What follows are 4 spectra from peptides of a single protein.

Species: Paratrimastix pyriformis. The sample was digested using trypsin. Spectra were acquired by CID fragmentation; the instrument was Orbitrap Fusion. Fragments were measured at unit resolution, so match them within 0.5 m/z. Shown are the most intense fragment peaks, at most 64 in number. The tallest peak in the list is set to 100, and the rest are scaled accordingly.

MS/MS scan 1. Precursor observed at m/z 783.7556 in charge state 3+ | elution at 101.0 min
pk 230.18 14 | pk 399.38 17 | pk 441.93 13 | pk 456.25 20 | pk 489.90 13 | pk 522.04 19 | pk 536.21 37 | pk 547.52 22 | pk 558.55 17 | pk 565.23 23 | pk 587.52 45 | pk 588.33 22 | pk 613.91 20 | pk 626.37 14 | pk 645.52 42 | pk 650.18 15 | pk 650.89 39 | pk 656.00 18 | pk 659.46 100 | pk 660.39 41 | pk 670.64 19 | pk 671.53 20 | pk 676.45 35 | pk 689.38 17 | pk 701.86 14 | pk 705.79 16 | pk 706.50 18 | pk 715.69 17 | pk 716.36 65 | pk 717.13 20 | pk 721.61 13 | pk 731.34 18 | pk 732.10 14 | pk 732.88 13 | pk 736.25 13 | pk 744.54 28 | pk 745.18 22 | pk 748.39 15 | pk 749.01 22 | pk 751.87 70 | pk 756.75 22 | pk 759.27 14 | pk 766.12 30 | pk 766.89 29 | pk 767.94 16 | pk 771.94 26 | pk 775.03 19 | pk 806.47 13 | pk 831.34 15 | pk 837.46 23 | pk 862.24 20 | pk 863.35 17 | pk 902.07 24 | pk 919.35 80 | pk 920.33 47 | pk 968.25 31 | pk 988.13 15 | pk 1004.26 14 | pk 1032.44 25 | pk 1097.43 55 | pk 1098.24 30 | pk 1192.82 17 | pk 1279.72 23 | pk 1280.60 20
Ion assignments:
* 547.52 = y5
* 676.45 = y6
* 919.35 = y9
* 1032.44 = y10
* 1192.82 = y11
* 1279.72 = y12
* 587.52 = b1
* 456.25 = b4²⁺
* 536.21 = b5²⁺
* 659.46 = b7²⁺
* 716.36 = b8²⁺
* 744.54 = b9²⁺
* 837.46 = b11²⁺
* 902.07 = b12²⁺
* 399.38 = b3²⁺ or y4-NH3
* 588.33 = b1 iso1
* 920.33 = y9 iso1
* 1280.60 = y12 iso1
Peptide call: (tmt)-K(tmt)PILC(cam)SC(cam)IGGEEMLGAR
Match confidence: very strong

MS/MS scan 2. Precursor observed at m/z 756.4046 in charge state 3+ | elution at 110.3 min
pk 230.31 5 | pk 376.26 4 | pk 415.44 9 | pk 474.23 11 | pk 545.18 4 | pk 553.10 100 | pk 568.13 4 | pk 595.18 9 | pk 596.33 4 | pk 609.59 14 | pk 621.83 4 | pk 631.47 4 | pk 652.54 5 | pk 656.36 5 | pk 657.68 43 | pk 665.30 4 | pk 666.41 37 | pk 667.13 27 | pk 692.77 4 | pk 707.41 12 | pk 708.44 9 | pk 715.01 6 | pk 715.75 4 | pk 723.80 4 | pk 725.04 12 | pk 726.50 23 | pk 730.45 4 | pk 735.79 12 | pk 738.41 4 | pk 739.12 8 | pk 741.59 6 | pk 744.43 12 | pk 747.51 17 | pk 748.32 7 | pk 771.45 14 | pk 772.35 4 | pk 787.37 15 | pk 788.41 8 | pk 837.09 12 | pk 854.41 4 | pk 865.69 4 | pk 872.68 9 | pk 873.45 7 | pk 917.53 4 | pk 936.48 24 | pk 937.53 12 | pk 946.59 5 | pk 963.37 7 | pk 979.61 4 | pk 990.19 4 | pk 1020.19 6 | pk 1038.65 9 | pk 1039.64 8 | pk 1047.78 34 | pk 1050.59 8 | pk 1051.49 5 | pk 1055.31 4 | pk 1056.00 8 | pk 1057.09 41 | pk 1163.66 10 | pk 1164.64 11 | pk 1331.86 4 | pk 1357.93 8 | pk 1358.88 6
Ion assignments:
* 595.18 = y5
* 726.50 = y6
* 936.48 = y8
* 1050.59 = y9
* 1163.66 = y10
* 415.44 = b3²⁺
* 553.10 = b5²⁺
* 609.59 = b6²⁺
* 1331.86 = b7
* 666.41 = b7²⁺
* 715.01 = b8²⁺
* 771.45 = b9²⁺
* 837.09 = b10²⁺
* 872.68 = b11²⁺
* 657.68 = b7-H2O²⁺
* 596.33 = y5 iso1
* 937.53 = y8 iso1
* 1051.49 = y9 iso1
Peptide call: (tmt)-IK(tmt)EC(cam)DINPLMAYADR
Match confidence: very strong

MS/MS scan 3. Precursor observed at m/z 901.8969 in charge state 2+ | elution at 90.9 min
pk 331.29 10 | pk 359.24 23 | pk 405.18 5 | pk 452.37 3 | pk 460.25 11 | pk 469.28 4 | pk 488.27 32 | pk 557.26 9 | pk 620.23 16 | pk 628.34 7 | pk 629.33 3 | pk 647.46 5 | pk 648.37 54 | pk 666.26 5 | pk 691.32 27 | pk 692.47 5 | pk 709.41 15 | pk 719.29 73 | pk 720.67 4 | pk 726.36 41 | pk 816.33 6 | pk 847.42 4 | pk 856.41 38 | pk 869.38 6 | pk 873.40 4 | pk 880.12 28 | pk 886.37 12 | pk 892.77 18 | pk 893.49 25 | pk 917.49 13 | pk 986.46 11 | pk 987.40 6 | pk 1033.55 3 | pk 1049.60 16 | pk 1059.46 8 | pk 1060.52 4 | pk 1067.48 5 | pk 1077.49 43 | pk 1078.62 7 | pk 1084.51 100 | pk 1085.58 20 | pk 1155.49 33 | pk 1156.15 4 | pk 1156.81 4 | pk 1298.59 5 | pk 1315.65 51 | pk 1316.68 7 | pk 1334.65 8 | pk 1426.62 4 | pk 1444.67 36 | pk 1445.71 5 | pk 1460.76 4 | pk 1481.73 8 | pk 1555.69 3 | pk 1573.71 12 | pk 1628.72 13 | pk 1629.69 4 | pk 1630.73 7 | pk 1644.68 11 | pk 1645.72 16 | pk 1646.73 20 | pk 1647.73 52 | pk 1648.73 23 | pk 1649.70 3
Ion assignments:
* 469.28 = y3
* 629.33 = y4
* 726.36 = y5
* 886.37 = y6
* 1084.51 = y8
* 1155.49 = y9
* 1315.65 = y10
* 1444.67 = y11
* 359.24 = b1
* 488.27 = b2
* 648.37 = b3
* 719.29 = b4
* 816.33 = b5
* 917.49 = b6
* 1077.49 = b7
* 1334.65 = b9
* 1481.73 = b10
* 1628.72 = b11
* 452.37 = y3-NH3
* 709.41 = y5-NH3
* 869.38 = y6-NH3
* 1067.48 = y8-NH3
* 1298.59 = y10-NH3
* 1426.62 = y11-H2O
* 1059.46 = b7-H2O
* 331.29 = a1
* 460.25 = a2
* 620.23 = a3
* 691.32 = a4
* 892.77 = precursor-H2O²⁺
* 1060.52 = b7-H2O iso1
* 1078.62 = b7 iso1
* 1085.58 = y8 iso1
* 1445.71 = y11 iso1
* 1629.69 = b11 iso1
Peptide call: (tmt)-EEC(cam)APTC(cam)PC(cam)FFR
Match confidence: very strong

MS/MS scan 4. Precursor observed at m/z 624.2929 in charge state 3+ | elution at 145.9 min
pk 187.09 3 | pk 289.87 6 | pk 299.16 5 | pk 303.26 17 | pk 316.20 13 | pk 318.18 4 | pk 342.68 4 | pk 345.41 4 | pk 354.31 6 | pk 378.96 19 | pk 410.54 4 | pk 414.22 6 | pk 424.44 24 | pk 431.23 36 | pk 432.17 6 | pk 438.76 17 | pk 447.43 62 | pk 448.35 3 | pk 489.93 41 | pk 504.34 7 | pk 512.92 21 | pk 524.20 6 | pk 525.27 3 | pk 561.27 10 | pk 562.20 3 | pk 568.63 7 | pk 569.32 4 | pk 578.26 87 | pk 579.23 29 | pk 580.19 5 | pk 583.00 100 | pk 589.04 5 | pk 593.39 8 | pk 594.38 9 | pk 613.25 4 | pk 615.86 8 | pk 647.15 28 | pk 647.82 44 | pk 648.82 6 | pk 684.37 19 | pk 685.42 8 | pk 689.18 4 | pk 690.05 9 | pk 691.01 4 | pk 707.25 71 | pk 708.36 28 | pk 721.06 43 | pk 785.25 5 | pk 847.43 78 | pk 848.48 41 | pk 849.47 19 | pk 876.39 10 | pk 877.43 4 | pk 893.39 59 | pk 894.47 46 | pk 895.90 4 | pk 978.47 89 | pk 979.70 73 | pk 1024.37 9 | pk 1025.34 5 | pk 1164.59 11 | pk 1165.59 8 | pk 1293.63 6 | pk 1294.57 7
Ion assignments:
* 303.26 = y2
* 431.23 = y3
* 578.26 = y4
* 289.87 = y4²⁺
* 707.25 = y5
* 354.31 = y5²⁺
* 893.39 = y6
* 447.43 = y6²⁺
* 1024.37 = y7
* 512.92 = y7²⁺
* 594.38 = y8²⁺
* 524.20 = b2
* 684.37 = b3
* 847.43 = b4
* 424.44 = b4²⁺
* 978.47 = b5
* 489.93 = b5²⁺
* 1164.59 = b6
* 583.00 = b6²⁺
* 1293.63 = b7
* 647.15 = b7²⁺
* 721.06 = b8²⁺
* 414.22 = y3-NH3
* 561.27 = y4-NH3
* 876.39 = y6-NH3
* 432.17 = y3 iso1
* 562.20 = y4-NH3 iso1
* 579.23 = y4 iso1
* 685.42 = b3 iso1
* 708.36 = y5 iso1
* 848.48 = b4 iso1
* 877.43 = y6-NH3 iso1
* 1025.34 = y7 iso1
* 1165.59 = b6 iso1
Peptide call: (tmt)-FFC(cam)YMWEFQQR
Match confidence: very strong

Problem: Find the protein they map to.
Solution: Acetyl-CoA synthetase (PAPYR_6378, A0ABQ8UIG0).

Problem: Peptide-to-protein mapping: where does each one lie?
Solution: KPILCSCIGGEEMLGAR (408-424), FFCYMWEFQQR (444-454), IKECDINPLMAYADR (682-696), EECAPTCPCFFR (771-782).

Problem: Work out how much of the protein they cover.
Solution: Covered: 55 of 901 residues = 6%.